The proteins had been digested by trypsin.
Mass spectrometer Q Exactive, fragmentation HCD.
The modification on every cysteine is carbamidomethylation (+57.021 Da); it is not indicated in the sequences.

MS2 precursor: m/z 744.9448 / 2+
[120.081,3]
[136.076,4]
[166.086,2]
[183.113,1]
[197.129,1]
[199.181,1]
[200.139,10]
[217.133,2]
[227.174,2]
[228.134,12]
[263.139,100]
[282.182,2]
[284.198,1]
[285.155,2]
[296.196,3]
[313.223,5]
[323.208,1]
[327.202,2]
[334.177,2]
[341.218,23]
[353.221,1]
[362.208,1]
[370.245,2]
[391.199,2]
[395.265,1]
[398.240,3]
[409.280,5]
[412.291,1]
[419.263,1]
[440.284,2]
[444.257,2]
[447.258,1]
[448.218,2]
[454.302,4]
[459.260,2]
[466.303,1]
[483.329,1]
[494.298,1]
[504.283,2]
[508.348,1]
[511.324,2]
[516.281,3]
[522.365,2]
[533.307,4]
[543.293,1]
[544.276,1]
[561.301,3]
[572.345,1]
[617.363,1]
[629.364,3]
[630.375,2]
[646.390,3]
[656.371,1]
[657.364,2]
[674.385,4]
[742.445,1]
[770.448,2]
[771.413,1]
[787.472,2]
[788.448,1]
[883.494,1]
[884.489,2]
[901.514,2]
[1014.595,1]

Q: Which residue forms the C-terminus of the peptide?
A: Residue: phenylalanine (F).

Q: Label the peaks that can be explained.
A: imm F = 120.08; imm Y = 136.08; y1 = 166.09; VP internal = 197.13; LL-CO internal = 199.18; a2 = 200.14; LL internal = 227.17; b2 = 228.13; y2 = 263.14; GIL internal = 284.20; GLGG internal = 285.16; a3 = 313.22; b3-H2O = 323.21; IYG internal = 334.18; b3 = 341.22; y3 = 362.21; YGLG internal = 391.20; LIYG internal = 447.26; b4 = 454.30; b5 = 617.36; a6 = 646.39; b6-H2O = 656.37; b6-NH3 = 657.36; b6 = 674.39; b7-NH3 = 770.45; b7 = 787.47; b9-NH3 = 884.49; b9 = 901.51; b10 = 1014.60

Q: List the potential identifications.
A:
1. NLLIYGLGGILVPF 0.99

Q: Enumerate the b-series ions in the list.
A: b2, b3, b4, b5, b6, b7, b9 and b10.

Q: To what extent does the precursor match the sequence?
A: The mass error is -0.1 ppm, as the calculated m/z is 744.9449.

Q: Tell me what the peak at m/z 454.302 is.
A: The ion b4 accounts for m/z 454.302: the first 4 residues (NLLI), charge 1+.

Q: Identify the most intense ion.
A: Assignment for m/z 263.139: y2, i.e. the last 2 residues (PF), charge 1+.